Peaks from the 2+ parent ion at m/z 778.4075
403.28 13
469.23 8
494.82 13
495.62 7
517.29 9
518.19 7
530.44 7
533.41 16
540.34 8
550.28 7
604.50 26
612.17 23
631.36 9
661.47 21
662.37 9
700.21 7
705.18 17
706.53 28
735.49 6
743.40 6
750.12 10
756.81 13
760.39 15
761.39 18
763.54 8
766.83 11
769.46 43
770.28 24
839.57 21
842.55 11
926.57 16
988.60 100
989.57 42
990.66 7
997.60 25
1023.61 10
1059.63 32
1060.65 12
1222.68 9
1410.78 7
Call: FSVYAPKDDSSLVK
Match confidence: high
Modified residues: none
Theoretical neutral mass: 1554.7930 Da
Cleavages seen: 7 of 13
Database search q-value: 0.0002
From protein: ATP-dependent zinc metalloprotease FtsH (ftsH, A0A1E7YRT0)
Organism: Acidithiobacillus caldus
Order taken from the database: P6-K7, S10-K14
Assigned peaks:
  469.23 a4
  494.82 y9 2+
  530.44 y10 2+
  533.41 y5
  540.34 a5
  550.28 b5-H2O
  612.17 y11 2+
  631.36 y6-NH3
  661.47 y12 2+
  705.18 y13 2+
  763.54 y7
  769.46 p-H2O 2+
  988.60 y9
  989.57 y9 isotope
  1023.61 b9
  1059.63 y10
  1060.65 y10 isotope
  1222.68 y11

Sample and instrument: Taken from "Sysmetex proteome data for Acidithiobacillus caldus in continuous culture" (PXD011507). The sample was prepared from Acidithiobacillus caldus. Reference proteome of the acidophilic sulfur-oxidising bacterium Acidithiobacillus caldus grown axenically in continuous culture, part of a biomining project studying planktonic and biofilm cells of single and mixed acidophile cultures on chalcopyrite. Experimental condition: strain: DSM 8584; genome: GCF_000175575.2; setting: axenic continuous culture, 38 °C; medium: Mackintosh basal salt medium with 5 mM potassium tetrathionate, pH 2.0. The protease here was trypsin. Instrument and fragmentation method: LTQ Orbitrap Elite, CID. Expect fragment mass errors of up to 0.5 m/z.